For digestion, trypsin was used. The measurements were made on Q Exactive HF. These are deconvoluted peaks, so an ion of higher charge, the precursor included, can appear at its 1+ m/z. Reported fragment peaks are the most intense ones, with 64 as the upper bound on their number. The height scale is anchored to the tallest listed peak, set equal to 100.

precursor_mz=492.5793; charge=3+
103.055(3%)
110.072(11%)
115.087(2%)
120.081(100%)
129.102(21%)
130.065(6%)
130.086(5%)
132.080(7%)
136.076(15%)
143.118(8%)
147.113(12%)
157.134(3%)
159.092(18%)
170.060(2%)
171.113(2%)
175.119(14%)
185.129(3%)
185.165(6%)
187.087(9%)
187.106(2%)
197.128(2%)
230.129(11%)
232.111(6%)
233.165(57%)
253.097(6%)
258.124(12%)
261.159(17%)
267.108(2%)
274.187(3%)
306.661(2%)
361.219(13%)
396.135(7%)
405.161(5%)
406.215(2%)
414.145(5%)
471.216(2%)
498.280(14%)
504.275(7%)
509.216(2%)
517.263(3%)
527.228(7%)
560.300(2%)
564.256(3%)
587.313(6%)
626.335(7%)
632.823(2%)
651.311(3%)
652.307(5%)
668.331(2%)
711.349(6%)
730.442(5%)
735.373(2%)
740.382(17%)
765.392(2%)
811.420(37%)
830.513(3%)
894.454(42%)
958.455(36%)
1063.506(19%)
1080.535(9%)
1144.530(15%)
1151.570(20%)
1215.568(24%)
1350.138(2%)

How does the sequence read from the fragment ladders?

The 3+ precursor at m/z 492.5793 corresponds to a neutral mass of 1474.716 Da.

y ladder, starting at 19.018 for water plus a proton, read from the C-terminus:
y1 175.119: +156.101 = R
y2 274.187: +99.068 = V
y3 361.219: +87.032 = S
y4 498.280: +137.061 = H
y5 626.335: +128.055 = Q
y6 740.382: +114.047 = N
y7 811.420: +71.038 = A
y8 958.455: +147.035 = M(+15.99)
y9 1144.530: +186.075 = W
y10 1215.568: +71.038 = A
From the last y ion to the whole peptide (MH+): 260.16 = maybe F + L/I; order not shown

Sequence with mass gaps: [gap 260.16]AWM[Oxidation]ANQHSVR.

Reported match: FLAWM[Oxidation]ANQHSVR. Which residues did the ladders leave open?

260.16 = FL (calculated 260.152)
Whole peptide: calculated 1474.714 Da, measured 1474.716.

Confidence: secure, 99%
Marked peaks:
110.072,imm H
120.081,imm F
157.134,LA-28 internal
159.092,imm W
175.119,y1
185.129,LA internal
187.106,SV internal
230.129,AW-28 internal
233.165,a2
258.124,AW internal
261.159,b2
274.187,y2
361.219,y3
405.161,AWM[Oxidation] internal
406.215,y7^2
471.216,y8-17^2
498.280,y4
564.256,y9-17^2
626.335,y5
651.311,b11^2
740.382,y6
811.420,y7
894.454,y8-64
958.455,y8
1080.535,y9-64
1144.530,y9
1151.570,y10-64
1215.568,y10